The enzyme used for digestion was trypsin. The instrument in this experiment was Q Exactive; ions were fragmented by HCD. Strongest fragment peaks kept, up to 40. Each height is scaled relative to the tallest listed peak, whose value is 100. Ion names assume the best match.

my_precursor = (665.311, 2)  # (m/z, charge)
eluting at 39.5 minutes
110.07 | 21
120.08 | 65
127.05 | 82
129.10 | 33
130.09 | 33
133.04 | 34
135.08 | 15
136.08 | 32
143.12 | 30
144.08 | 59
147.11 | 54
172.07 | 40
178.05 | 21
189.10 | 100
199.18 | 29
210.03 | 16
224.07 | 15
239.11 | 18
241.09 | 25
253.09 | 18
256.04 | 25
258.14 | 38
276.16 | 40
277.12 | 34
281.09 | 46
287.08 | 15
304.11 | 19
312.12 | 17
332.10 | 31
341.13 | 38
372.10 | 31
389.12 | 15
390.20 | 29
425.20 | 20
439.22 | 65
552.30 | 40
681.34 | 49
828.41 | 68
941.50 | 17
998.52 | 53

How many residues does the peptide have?
It has 10 residues.

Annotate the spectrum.
147.11: y_1; 276.16: y_2; 439.22: y_3; 552.30: y_4; 681.34: y_5; 828.41: y_6; 941.50: y_7; 998.52: y_8; 172.07: b_1; 332.10: b_2; 389.12: b_3; 129.10: y_1-H2O; 130.09: y_1-NH3; 258.14: y_2-H2O; 372.10: b_3-NH3; 144.08: a_1; 304.11: a_2; 277.12: internal FE; 390.20: internal LFE; 120.08: imm(F); 133.04: imm(C(cam)); 136.08: imm(Y)

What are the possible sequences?
[Carbamidomethyl]-NC[Carbamidomethyl]GLFELYEK
Probability correct: 90%

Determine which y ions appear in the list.
y1, y2, y3, y4, y5, y6, y7 and y8.